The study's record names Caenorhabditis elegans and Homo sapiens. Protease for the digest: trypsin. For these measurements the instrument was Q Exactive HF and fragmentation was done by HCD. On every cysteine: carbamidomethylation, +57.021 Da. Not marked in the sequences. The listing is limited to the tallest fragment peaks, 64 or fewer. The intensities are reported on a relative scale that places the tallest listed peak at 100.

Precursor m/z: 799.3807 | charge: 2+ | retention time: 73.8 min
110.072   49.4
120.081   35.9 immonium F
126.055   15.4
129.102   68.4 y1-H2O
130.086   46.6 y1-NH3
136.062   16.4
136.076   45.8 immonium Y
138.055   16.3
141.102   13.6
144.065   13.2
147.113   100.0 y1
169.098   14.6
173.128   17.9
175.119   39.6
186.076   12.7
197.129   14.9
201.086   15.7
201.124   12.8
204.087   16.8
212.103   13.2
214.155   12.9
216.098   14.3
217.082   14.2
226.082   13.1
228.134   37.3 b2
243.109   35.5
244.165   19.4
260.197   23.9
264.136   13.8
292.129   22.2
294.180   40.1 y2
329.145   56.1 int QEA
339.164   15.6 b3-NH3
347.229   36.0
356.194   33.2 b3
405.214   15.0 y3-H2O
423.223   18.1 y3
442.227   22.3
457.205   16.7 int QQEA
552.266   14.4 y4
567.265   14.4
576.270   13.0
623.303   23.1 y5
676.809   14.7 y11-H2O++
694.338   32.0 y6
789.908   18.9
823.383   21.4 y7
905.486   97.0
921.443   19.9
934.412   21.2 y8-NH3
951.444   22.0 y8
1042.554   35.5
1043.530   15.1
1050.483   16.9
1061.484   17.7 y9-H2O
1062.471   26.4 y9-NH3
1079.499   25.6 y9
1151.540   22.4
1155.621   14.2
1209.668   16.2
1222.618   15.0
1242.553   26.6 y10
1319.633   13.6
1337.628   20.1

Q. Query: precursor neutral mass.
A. It is 1596.747 Da, since (m/z − 1.00728) × 2 gives that value.

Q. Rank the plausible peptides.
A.
1. INQYQQEAAEEFK 99%

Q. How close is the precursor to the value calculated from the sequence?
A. Since the calculated m/z is 799.3783, the error works out to +3.0 ppm.

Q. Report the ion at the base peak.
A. The peak at m/z 147.113 is the ion y1, which here means the last residue (K), charge 1+.

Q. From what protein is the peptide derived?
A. TOG domain-containing protein (CELE_F54A3.2, Q9N4J7, Caenorhabditis elegans), residues 231 to 243.

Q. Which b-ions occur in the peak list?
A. b2 and b3.